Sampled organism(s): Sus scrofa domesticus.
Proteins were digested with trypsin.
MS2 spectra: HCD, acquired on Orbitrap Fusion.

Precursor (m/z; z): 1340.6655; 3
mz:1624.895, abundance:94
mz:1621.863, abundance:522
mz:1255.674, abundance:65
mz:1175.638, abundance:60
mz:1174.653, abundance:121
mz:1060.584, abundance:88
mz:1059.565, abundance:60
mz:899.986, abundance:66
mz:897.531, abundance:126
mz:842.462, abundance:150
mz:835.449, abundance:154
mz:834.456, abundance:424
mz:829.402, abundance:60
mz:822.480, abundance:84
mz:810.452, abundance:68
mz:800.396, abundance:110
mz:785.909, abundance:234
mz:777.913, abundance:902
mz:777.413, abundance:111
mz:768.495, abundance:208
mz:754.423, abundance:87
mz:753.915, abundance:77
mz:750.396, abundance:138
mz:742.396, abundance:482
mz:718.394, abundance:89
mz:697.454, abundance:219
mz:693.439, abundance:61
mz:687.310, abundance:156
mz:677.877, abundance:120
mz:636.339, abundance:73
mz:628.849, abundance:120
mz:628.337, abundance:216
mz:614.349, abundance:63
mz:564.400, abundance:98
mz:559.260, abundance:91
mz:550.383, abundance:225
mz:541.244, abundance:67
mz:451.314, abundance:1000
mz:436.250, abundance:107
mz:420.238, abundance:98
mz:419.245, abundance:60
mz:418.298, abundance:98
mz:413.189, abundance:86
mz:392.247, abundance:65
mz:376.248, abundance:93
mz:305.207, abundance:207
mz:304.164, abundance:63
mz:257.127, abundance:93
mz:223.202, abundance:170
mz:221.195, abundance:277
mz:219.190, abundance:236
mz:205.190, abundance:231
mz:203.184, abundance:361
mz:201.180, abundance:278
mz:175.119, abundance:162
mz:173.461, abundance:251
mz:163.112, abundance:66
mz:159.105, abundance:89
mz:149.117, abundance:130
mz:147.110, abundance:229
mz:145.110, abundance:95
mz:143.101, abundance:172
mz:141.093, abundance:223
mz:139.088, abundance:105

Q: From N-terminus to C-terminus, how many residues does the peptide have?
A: Its length is 27 residues.

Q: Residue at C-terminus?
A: Lysine (K)

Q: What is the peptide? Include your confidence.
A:
1) [iTRAQ8plex]-MK[iTRAQ8plex]EEEVEALM[Oxidation]AGQEDSNGC[Carbamidomethyl]INYEAFVK[iTRAQ8plex]: 99%

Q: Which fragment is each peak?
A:
ion	m/z
b1	436.25
y1	451.31
y2	550.38
b5^2	628.34
b6^2	677.88
y3	697.45
b7^2	742.40
y4	768.50
b8^2	777.91
b9^2	834.46
y5	897.53
y6	1060.58
y7	1174.65
b5	1255.67

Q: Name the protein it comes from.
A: Myosin light chain 1/3, skeletal muscle isoform (A0A4X1UWV2), residues 286 to 312; it is shared, with other genes numbering 15.

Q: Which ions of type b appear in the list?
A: b1, b5, b6, b7, b8 and b9.